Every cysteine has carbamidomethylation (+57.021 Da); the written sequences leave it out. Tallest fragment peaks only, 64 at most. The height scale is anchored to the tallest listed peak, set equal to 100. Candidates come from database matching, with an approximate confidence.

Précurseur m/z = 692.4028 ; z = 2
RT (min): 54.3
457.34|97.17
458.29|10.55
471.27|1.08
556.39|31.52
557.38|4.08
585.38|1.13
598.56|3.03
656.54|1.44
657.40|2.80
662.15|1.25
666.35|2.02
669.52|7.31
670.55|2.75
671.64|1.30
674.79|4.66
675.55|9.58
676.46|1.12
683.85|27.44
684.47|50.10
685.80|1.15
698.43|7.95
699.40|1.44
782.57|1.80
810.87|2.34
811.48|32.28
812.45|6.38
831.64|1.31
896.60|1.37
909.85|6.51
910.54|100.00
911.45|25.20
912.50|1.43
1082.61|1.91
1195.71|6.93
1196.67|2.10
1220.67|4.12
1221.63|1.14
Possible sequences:
1. KTQVSRARPGGAR (confidence 60%)
Neutral mass: 1382.791 Da
Ions assigned: 457.34 [y5 or b4], 666.35 [y7-H2O], 684.47 [y7], 910.54 [b8-NH3 or y9-NH3]

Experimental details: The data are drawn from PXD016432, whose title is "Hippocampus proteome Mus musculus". Organism(s): Mus musculus. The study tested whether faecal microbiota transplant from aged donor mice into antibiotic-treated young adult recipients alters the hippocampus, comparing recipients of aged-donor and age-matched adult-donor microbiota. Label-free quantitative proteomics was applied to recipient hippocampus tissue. Protein cleavage by trypsin. Setup: Orbitrap Fusion ETD, CID. The fragment scans are low resolution (about ±0.5 m/z).